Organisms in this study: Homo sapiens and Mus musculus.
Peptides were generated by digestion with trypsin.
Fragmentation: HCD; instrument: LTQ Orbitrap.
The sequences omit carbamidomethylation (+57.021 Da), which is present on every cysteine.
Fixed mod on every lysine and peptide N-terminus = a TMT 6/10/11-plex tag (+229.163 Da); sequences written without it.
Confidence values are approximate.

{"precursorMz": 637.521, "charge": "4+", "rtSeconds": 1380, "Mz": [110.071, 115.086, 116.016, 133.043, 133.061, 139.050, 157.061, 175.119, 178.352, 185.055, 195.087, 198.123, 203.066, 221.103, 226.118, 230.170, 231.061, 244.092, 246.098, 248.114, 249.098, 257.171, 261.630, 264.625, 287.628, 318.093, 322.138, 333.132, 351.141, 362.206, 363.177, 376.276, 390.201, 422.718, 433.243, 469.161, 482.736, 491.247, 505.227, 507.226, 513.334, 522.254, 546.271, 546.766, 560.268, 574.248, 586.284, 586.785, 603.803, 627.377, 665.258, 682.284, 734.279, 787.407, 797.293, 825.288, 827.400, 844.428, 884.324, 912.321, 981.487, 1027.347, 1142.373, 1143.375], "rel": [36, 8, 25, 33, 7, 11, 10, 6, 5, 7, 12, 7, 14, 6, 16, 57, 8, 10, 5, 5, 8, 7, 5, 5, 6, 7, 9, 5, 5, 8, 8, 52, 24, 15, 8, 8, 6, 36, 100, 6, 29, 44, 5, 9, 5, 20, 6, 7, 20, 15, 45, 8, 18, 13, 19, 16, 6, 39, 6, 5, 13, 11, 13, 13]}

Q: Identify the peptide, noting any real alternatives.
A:
1) CDCCSDDQAPQHGCNHK 99%

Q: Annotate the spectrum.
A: 110.071 Imm-H | 133.043 Imm-C(cam) | 185.055 internal SD-H2O | 195.087 internal HG | 198.123 internal PQ-CO | 203.066 internal SD | 226.118 internal PQ | 230.170 intact tag | 231.061 internal DD | 244.092 internal DQ | 257.171 y2 2+ | 318.093 internal SDD | 362.206 a1 | 363.177 internal PQH | 376.276 y1 | 390.201 b1 | 422.718 y5 2+ | 469.161 internal HGCN | 482.736 y6-NH3 2+ | 491.247 y6 2+ | 505.227 b2 | 513.334 y2 | 546.766 y7-NH3 2+ | 603.803 y8 2+ | 627.377 y3 | 665.258 b3 | 787.407 y4 | 797.293 a4 | 825.288 b4 | 827.400 y5-NH3 | 844.428 y5 | 884.324 a5 | 912.321 b5 | 981.487 y6 | 1027.347 b6 | 1142.373 b7 | 1143.375 b7 13C

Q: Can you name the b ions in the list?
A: b1, b2, b3, b4, b5, b6 and b7.

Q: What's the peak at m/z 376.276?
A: The ion observed at m/z 376.276 is y1. It represents the last residue (K), charge 1+.